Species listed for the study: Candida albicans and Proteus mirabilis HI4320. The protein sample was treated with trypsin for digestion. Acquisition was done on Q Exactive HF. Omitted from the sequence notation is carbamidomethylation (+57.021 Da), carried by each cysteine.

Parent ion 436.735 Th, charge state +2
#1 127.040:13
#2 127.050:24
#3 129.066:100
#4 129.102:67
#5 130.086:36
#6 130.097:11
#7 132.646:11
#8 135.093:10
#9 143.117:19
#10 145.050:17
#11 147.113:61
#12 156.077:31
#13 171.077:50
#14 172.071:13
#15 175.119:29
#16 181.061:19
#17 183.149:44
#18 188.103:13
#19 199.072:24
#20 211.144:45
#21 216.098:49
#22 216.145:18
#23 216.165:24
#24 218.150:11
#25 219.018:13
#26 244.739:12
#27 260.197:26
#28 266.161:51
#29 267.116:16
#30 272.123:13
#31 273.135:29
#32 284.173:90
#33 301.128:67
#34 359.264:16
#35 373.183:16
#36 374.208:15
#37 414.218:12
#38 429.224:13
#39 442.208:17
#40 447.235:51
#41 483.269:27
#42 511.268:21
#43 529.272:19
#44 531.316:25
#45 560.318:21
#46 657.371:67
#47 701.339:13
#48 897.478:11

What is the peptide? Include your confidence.
TNPLYHK
Confidence: 99%
Alternative assignments: -

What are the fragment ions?
- 147.113: y1+
- 284.173: y2+
- 447.235: y3+
- 560.318: y4+
- 657.371: y5+
- 216.098: b2+
- 129.102: y1-H2O+
- 130.086: y1-NH3+
- 266.161: y2-H2O+
- 429.224: y3-H2O+
- 199.072: b2-NH3+
- 188.103: a2+
- 374.208: internal PLY
- 511.268: internal PLYH